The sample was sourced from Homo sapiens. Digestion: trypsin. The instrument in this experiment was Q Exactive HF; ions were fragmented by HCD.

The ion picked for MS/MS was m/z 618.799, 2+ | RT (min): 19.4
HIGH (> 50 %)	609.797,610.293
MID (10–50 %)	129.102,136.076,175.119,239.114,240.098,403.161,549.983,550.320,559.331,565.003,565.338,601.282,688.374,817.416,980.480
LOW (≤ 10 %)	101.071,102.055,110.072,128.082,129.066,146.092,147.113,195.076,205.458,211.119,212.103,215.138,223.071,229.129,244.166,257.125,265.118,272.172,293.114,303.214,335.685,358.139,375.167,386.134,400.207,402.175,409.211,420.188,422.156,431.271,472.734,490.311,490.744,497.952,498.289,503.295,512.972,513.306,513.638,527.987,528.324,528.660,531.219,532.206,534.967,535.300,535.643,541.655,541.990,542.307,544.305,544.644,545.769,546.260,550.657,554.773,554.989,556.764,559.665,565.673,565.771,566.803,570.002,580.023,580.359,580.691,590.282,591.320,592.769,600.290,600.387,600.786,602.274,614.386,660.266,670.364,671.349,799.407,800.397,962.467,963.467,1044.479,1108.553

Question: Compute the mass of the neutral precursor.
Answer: With 1.00728 as the proton mass, (m/z − 1.00728) × 2 = 1235.583 Da.

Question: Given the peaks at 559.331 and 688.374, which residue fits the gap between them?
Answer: Gap of 129.043 observed, consistent with residue mass 129.043 for glutamate (E).

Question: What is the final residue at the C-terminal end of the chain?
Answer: R (arginine).

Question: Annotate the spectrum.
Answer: [(175.119, "y(1) +R"), (303.214, "y(2) +K"), (431.271, "y(3) +Q"), (559.331, "y(4) +Q"), (688.374, "y(5) +E"), (817.416, "y(6) +E"), (409.211, "y(6)^2"), (980.480, "y(7) +Y"), (490.744, "y(7)^2"), (554.773, "y(8)^2 +Q"), (257.125, "b(2) +QQ"), (420.188, "b(3) +Y"), (542.307, "y(4)-NH3"), (670.364, "y(5)-H2O"), (671.349, "y(5)-NH3"), (335.685, "y(5)-H2O^2"), (799.407, "y(6)-H2O"), (800.397, "y(6)-NH3"), (400.207, "y(6)-H2O^2"), (962.467, "y(7)-H2O"), (545.769, "y(8)-H2O^2"), (546.260, "y(8)-NH3^2"), (239.114, "b(2)-H2O"), (240.098, "b(2)-NH3"), (402.175, "b(3)-H2O"), (403.161, "b(3)-NH3"), (531.219, "b(4)-H2O"), (532.206, "b(4)-NH3"), (660.266, "b(5)-H2O"), (1044.479, "b(8)-H2O"), (101.071, "a(1)"), (229.129, "a(2)"), (609.797, "precursor-H2O^2"), (610.293, "precursor-NH3^2"), (265.118, "int YE-CO"), (293.114, "int YE"), (422.156, "int YEE"), (102.055, "imm(E)"), (136.076, "imm(Y)")]

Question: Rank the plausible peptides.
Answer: QQYEEQQKR
Match confidence: 0.90
Also possible: n/a

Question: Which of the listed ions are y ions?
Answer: y1, y2, y3, y4, y5, y6, y7 and y8.

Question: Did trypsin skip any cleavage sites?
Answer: The missed-cleavage count is 1, with no cut after K8.